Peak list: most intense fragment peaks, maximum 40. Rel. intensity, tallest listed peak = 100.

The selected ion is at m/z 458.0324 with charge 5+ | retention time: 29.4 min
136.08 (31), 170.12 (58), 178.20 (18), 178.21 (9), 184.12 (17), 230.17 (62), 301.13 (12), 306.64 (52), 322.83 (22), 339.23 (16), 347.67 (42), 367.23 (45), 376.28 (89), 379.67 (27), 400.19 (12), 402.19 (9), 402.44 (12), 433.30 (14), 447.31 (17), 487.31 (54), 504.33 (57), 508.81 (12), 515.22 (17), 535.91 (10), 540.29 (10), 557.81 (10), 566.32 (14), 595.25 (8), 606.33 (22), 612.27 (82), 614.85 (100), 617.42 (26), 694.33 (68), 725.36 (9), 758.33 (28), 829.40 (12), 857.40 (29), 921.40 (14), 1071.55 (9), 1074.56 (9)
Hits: {"(tmt)-HM(ox)EDYHPDRQDIQK(tmt)": 0.99}
PTMs: a TMT 6/10/11-plex tag on the N-terminus, oxidation on M2 and a TMT 6/10/11-plex tag on K14 | Calculated monoisotopic mass: 2285.1265 Da | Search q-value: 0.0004 | Source protein: Rho guanine nucleotide exchange factor 7 (Arhgef7, Q9ES28) | Taxon: Mus musculus | Residues the ladder does not order: M2-D4, R9-D11
Fragment assignments: y1 (376.28); y2 (504.33); y3 (617.42); y6(2+) (508.81); y7(2+) (566.32); y8(2+) (614.85); b1 (367.23); b1(2+) (184.12); b4 (758.33); b4(2+) (379.67); b5 (921.40); y2-17 (487.31); y7-17(2+) (557.81); y8-17(2+) (606.33); b4-64 (694.33); b5-64 (857.40); a1 (339.23); int(YH) (301.13); int(DRQ) (400.19); int(DRQD) (515.22); int(PDRQD) (612.27); int(PDRQDI) (725.36); immonium Y (136.08); cleaved tag (230.17)

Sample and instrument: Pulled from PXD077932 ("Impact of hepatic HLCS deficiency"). Source organism: Mus musculus. Protease for the digest: trypsin. Mass spectrometer: Orbitrap Fusion Lumos. Fragmentation method: HCD.